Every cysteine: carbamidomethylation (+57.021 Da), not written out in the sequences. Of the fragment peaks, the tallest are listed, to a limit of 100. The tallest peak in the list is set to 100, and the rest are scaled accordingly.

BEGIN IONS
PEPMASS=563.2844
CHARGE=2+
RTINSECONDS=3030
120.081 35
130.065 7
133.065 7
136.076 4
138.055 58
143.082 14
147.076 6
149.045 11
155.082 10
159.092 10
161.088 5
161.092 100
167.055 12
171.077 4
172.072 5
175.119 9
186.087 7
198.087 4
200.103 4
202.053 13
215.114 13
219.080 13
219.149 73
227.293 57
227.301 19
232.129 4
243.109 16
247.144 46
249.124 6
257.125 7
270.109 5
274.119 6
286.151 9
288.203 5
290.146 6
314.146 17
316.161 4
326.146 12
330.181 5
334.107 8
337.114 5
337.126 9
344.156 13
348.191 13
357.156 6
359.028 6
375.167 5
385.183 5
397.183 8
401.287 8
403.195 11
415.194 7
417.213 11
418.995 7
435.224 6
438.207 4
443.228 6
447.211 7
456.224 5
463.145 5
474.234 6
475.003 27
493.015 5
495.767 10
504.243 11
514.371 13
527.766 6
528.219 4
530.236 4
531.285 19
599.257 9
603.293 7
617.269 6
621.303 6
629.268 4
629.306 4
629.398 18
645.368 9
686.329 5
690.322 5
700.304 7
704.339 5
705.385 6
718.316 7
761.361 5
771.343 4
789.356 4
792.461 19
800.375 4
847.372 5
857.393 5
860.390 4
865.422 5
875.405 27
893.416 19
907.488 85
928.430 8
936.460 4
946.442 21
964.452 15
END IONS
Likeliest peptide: AM[Oxidation]DYDLLLR
Assignment confidence: 99%
Modifications: oxidation on M2
Elemental formula: C49H80N12O16S
Monoisotopic mass: 1124.5536 Da
Precursor error: +0.6 ppm
Bonds covered: 8 of 8
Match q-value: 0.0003
Fragment ions: 136.076 (immonium Y); 155.082 (b2-CH4SO); 175.119 (y1); 219.080 (b2); 270.109 (b3-CH4SO); 288.203 (y2); 334.107 (b3); 401.287 (y3); 495.767 (y8-CH4SO++); 514.371 (y4); 527.766 (y8++); 531.285 (parent-CH4SO++); 629.398 (y5); 792.461 (y6); 907.488 (y7)

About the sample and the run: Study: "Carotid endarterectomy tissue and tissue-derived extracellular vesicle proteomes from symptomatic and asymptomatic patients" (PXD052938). The biological material was derived from Homo sapiens. Digestion was done with trypsin. The peptide ions were fragmented by HCD; the mass spectrometer was Orbitrap Exploris 480.